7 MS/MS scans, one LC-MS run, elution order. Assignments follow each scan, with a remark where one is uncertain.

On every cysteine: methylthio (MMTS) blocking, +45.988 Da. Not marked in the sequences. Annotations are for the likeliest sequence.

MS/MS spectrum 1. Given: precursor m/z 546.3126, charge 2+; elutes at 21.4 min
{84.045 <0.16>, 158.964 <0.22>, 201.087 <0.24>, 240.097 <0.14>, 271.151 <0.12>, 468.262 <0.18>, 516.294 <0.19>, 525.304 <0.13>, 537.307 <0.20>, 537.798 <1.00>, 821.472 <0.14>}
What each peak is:
m/z 537.80: precursor-NH3^2
m/z 537.31: precursor-H2O^2
m/z 84.05: immonium Q-NH3
m/z 821.47: y7
m/z 271.15: b2
Suggested sequence: NRAPPQRPR
Confidence: toss-up
Measured neutral mass: 1090.611 Da

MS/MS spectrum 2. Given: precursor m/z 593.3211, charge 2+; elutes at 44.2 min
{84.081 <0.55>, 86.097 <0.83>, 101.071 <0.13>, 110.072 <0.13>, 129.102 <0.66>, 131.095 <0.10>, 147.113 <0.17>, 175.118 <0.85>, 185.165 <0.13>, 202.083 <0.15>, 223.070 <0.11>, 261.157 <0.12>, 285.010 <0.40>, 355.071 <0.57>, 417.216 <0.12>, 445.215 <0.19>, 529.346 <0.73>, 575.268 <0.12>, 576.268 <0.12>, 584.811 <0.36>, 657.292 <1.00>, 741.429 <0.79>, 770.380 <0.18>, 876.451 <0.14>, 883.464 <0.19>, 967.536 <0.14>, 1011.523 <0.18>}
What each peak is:
m/z 657.29: b6
m/z 175.12: y1
m/z 86.10: immonium L/I
m/z 741.43: y6
m/z 529.35: y4
m/z 584.81: precursor-NH3^2
m/z 445.22: b4
m/z 883.46: b8
m/z 770.38: b7
m/z 1011.52: b9
m/z 202.08: b2
m/z 967.54: y8-NH3
m/z 101.07: immonium Q
Suggested sequence: SNSRPDLIQR
Confidence: near certain
PTMs: none; Precursor error: +1.2 ppm; Measured neutral mass: 1184.628 Da; Order not shown by the fragments: S1-N2, S3-R4, P5-D6

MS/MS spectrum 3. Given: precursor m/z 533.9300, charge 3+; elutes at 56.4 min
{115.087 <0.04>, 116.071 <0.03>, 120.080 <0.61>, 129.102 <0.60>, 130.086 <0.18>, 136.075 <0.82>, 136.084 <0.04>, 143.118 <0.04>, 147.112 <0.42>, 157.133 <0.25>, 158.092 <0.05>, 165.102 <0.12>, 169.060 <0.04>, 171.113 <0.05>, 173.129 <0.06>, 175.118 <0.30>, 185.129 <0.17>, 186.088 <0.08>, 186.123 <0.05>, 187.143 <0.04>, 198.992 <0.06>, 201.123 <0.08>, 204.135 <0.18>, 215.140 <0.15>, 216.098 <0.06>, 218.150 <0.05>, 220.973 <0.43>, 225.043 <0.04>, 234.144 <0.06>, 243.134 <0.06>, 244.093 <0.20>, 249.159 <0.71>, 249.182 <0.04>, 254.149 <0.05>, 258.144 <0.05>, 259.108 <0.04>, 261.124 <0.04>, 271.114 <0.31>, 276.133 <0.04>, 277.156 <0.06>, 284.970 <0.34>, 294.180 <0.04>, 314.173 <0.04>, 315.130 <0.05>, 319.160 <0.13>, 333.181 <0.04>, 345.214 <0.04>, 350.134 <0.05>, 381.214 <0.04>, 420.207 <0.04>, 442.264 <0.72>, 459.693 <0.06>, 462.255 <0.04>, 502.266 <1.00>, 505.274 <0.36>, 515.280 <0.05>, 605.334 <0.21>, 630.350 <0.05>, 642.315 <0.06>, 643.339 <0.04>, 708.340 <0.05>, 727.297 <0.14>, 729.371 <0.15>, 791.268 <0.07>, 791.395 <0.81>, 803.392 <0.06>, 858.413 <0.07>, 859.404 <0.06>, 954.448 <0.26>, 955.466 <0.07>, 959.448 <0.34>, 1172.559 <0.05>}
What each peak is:
m/z 120.08: immonium F
m/z 129.10: y1-H2O
m/z 147.11: y1
m/z 505.27: y4
m/z 959.45: y8
m/z 157.13: a2
m/z 130.09: y1-NH3
m/z 185.13: b2
m/z 729.37: y6
m/z 858.41: y7
m/z 277.16: y2-NH3
m/z 642.32: y11-H2O^2
m/z 1172.56: y10
m/z 708.34: y12^2
m/z 315.13: internal ANE
m/z 294.18: y2
Suggested sequence: IANENVTESHPNFK
Confidence: near certain
PTMs: none; Precursor error: -0.4 ppm; Measured neutral mass: 1598.768 Da; Order not shown by the fragments: I1-A2, N3-E4, N5-V6, S9-H10, P11-N12

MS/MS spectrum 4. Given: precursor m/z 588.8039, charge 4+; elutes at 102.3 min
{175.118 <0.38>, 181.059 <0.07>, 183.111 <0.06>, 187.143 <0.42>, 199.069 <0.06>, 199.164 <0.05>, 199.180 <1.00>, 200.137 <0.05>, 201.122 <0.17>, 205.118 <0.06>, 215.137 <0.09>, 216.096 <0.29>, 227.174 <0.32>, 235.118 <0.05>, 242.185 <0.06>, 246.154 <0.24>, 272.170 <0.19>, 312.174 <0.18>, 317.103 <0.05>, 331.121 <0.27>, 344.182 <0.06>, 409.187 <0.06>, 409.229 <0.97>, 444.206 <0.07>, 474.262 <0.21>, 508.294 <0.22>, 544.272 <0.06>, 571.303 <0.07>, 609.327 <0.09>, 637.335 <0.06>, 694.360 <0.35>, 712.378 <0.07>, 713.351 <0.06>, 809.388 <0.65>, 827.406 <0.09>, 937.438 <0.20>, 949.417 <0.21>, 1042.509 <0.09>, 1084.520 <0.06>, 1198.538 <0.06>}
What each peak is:
m/z 199.18: a2
m/z 409.23: y3
m/z 809.39: y7
m/z 175.12: y1
m/z 694.36: y6
m/z 227.17: b2
m/z 216.10: internal SQ
m/z 331.12: internal SQD
m/z 508.29: y4
m/z 937.44: y8
m/z 312.17: y2
m/z 201.12: internal IS
m/z 444.21: internal ISQD
m/z 1198.54: y10
m/z 1084.52: y9
m/z 637.34: y5
m/z 205.12: y3^2
m/z 183.11: internal IS-H2O
m/z 242.19: internal LK
m/z 235.12: internal PH
Suggested sequence: LISQDILKENNFQDGEVPHR
Confidence: near certain
PTMs: none; Precursor error: -0.2 ppm; Measured neutral mass: 2351.186 Da; Order not shown by the fragments: S3-N10

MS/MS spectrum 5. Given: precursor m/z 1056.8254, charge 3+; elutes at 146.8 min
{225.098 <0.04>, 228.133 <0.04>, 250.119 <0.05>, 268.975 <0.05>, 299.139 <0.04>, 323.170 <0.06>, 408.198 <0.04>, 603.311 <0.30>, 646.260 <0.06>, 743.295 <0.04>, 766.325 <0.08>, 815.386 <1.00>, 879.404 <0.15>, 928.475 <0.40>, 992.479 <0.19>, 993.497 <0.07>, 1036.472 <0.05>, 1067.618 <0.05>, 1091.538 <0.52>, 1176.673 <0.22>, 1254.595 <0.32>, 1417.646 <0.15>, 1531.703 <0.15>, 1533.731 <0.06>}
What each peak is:
m/z 815.39: y7
m/z 1091.54: y9
m/z 928.48: y8
m/z 1254.60: y10
m/z 603.31: y5
m/z 992.48: b8
m/z 879.40: b7
m/z 1531.70: y12
m/z 1417.65: y11
m/z 766.33: b6
m/z 1036.47: y17-H2O^2
m/z 228.13: internal NL
m/z 408.20: y7^2
Suggested sequence: TKDEEYLISDDTNLNYYYLPDAELDR
Confidence: very likely
PTMs: none; Precursor error: +2.7 ppm; Measured neutral mass: 3167.454 Da; Order not shown by the fragments: T1-Y6, S9-L14, P20-D21, A22-R26

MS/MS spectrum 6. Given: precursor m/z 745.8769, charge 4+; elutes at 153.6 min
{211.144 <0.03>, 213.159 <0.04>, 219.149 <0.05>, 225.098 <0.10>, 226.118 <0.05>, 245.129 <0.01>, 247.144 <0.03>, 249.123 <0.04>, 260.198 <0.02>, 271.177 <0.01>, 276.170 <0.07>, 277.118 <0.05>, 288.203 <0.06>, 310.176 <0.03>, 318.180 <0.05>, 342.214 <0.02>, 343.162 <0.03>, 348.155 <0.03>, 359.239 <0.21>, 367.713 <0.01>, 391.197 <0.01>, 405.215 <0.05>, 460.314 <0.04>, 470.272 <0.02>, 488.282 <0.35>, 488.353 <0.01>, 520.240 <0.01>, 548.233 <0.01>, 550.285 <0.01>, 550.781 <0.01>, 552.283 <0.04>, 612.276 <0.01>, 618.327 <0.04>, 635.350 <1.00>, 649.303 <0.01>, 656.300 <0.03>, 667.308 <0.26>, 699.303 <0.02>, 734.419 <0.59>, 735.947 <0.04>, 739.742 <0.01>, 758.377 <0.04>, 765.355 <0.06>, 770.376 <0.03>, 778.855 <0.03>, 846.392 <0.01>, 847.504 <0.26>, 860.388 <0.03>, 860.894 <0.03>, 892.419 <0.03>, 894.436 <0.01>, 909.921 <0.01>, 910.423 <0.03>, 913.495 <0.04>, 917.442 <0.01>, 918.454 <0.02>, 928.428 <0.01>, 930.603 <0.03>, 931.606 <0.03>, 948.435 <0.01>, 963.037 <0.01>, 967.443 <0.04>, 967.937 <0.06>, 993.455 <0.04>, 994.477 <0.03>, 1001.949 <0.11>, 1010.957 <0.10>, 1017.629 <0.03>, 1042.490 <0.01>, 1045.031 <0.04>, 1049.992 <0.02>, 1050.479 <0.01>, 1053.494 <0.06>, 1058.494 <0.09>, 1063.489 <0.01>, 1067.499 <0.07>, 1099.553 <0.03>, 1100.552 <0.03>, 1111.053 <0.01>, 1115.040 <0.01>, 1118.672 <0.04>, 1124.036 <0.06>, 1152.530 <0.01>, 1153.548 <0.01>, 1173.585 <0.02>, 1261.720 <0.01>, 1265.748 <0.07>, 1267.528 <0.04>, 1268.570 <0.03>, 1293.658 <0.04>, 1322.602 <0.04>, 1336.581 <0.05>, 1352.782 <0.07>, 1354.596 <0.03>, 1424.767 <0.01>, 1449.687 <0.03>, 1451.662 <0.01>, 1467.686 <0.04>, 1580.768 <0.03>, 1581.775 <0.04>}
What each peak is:
m/z 635.35: y5
m/z 734.42: y6
m/z 488.28: y4
m/z 667.31: b5
m/z 847.50: y7
m/z 359.24: y3
m/z 1001.95: b17-H2O^2
m/z 1010.96: b17^2
m/z 1058.49: b18-H2O^2
m/z 1067.50: b18^2
m/z 276.17: b2
m/z 967.94: b16^2 iso1
m/z 288.20: y2
m/z 1124.04: b19^2
m/z 219.15: internal VF-CO
m/z 277.12: internal EF
m/z 405.22: b3
m/z 318.18: y5^2
m/z 226.12: internal PQ
m/z 967.44: b16^2
m/z 213.16: internal LV
m/z 249.12: internal EF-CO
m/z 993.46: b8
m/z 552.28: b4
m/z 1045.03: y18^2
m/z 618.33: y5-NH3
m/z 1322.60: b11
m/z 247.14: internal VF
m/z 860.89: b14^2 iso1
m/z 348.16: internal FEA
m/z 656.30: internal PQTTNN
m/z 892.42: b7
m/z 778.86: b13^2
m/z 1100.55: y19-NH3^2
m/z 860.39: b14^2
m/z 470.27: y4-H2O
m/z 342.21: y3-NH3
m/z 1173.59: b20^2
m/z 909.92: b15^2
m/z 612.28: internal PHYVD
m/z 520.24: internal KEFD
m/z 367.71: y6^2
m/z 649.30: b5-H2O
m/z 271.18: y2-NH3
m/z 1261.72: y11
m/z 1424.77: y12
m/z 1115.04: b19-H2O^2
Suggested sequence: FKEFDPQTTNNPHYVDSILVFEALR
Confidence: near certain
PTMs: none; Precursor error: +0.6 ppm; Measured neutral mass: 2979.478 Da; Order not shown by the fragments: F1-K2, P6-Q7, T9-N11, P12-H13, L24-R25

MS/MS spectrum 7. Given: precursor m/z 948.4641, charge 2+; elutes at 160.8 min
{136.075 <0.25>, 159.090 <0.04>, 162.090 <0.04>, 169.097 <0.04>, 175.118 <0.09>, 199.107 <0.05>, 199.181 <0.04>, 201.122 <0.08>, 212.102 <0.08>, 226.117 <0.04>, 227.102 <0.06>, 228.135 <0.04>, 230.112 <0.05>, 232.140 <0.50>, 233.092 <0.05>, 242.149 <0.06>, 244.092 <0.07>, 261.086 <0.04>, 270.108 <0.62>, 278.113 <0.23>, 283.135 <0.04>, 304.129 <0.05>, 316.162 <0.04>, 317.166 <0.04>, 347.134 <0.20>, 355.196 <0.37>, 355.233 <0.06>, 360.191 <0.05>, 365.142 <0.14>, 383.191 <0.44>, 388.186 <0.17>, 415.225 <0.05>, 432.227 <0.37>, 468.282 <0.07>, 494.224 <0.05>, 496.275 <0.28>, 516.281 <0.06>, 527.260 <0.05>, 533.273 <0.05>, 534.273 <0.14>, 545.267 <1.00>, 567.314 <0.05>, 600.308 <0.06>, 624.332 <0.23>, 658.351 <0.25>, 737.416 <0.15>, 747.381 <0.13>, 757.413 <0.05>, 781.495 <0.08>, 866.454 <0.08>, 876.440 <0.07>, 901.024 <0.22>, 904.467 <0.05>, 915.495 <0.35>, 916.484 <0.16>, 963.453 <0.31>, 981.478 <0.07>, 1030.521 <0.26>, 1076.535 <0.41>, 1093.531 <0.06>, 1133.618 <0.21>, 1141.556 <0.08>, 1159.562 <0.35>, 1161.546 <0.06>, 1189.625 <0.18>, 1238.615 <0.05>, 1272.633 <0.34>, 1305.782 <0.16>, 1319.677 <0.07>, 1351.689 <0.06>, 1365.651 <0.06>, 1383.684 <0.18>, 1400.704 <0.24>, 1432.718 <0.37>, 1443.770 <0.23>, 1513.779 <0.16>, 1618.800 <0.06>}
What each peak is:
m/z 1076.54: y8
m/z 1432.72: y11
m/z 963.45: y7
m/z 136.08: immonium Y
m/z 278.11: b2
m/z 347.13: b3-H2O
m/z 1189.63: y9
m/z 1513.78: y12-H2O
m/z 365.14: b3
m/z 747.38: y5
m/z 175.12: y1
m/z 600.31: y4
m/z 1618.80: y13
m/z 261.09: b2-NH3
Suggested sequence: YNSVNEILSEFYYVR
Confidence: near certain
PTMs: none; Precursor error: +1.9 ppm; Measured neutral mass: 1894.914 Da; Order not shown by the fragments: Y1-N2, N5-E6, S9-E10, Y12-V14

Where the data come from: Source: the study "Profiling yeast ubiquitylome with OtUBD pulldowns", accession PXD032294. The analysed material came from Saccharomyces cerevisiae. Yeast grown in YPD to mid-log phase and lysed by cryogrinding with NEM. Lysate was native or urea-denatured, then pulled down with OtUBD or control resin and eluted with glycine pH 2.5. Proteins were MMTS-alkylated, trypsin-digested and analysed by LC-MS/MS on a Q Exactive. Digested with trypsin. Instrument: Q Exactive.